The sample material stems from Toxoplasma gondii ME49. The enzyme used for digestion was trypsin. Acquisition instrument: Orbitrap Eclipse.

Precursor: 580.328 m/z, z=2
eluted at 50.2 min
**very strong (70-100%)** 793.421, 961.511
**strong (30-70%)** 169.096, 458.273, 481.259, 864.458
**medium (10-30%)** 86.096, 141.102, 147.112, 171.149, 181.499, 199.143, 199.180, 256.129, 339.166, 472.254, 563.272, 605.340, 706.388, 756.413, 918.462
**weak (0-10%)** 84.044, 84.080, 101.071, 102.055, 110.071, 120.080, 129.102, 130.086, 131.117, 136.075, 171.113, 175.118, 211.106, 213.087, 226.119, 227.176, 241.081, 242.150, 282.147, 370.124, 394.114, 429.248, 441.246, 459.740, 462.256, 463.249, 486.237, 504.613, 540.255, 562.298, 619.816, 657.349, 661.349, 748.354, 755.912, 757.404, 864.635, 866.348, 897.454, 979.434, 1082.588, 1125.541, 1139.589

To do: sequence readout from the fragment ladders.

The precursor is at m/z 580.328, its charge is 2+, and its neutral mass is 1158.641 Da.

From the C-terminus, the y series, with water plus one proton (19.018) as its origin:
y1 175.118: +156.100 = R
y 458.273: +283.155 = a stretch that the mass alone does not identify
y 605.340: +147.067 = F
y 706.388: +101.048 = T
y 793.421: +87.033 = S
y 864.458: +71.037 = A
y 961.511: +97.053 = P
Last y -> MH+ (whole peptide): 198.14 = a gap consistent with V + V

These steps get as far as [gap 198.14]PASTF[gap 283.155]R, leaving the gaps open.

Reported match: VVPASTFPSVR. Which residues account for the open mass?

198.14: VV, 198.137 by calculation
283.155: PSV, 283.153 by calculation
Total: 1158.640 Da calculated, 1158.641 Da from the precursor.

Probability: 99%
Peaks accounted for:
793.421 y7
961.511 y9
864.458 y8
481.259 y9(2+)
458.273 y4
169.096 PA internal
141.102 PA-CO internal
171.149 a2
706.388 y6
605.340 y5
472.254 y9-H2O(2+)
256.129 PAS internal
199.143 b2
175.118 y1
441.246 y4-NH3
120.080 Imm-F